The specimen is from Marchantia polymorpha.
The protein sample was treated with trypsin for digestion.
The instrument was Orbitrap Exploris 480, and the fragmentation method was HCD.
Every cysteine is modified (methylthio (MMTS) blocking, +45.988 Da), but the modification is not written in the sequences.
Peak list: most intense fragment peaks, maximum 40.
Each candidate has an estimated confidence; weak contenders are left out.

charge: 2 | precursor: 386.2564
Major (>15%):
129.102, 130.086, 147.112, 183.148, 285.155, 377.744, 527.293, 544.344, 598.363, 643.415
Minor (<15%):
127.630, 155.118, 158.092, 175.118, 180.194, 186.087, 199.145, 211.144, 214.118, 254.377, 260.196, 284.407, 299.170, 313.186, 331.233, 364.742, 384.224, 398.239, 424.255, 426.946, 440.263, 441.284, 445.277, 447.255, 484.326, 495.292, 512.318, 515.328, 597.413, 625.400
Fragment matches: 147.112 is y1 +K, 260.196 is y2 +L, 331.233 is y3 +A, 445.277 is y4 +N, 544.344 is y5 +V, 643.415 is y6 +V, 441.284 is b4, 512.318 is b5 +A, 625.400 is b6 +L, 129.102 is y1-H2O, 130.086 is y1-NH3, 211.144 is b2-NH3, 424.255 is b4-NH3, 495.292 is b5-NH3, 484.326 is a5, 377.744 is precursor-NH3^2, 158.092 is NA-CO internal, 186.087 is NA internal, 199.145 is VV internal, 214.118 is VN internal, 285.155 is VNA internal, 299.170 is NAL internal, 313.186 is VVN internal, 384.224 is VVNA internal, 398.239 is VNAL internal
Suggested sequence: KVVNALK
Chance of being right: 99%
Modified residues: none
Elemental formula: C35H66N10O9
Theoretical neutral mass: 770.5014 Da
Precursor error: -4.1 ppm
Bonds covered: 6 of 6
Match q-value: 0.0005
Protein's organism: Marchantia polymorpha
Measured neutral mass: 770.498 Da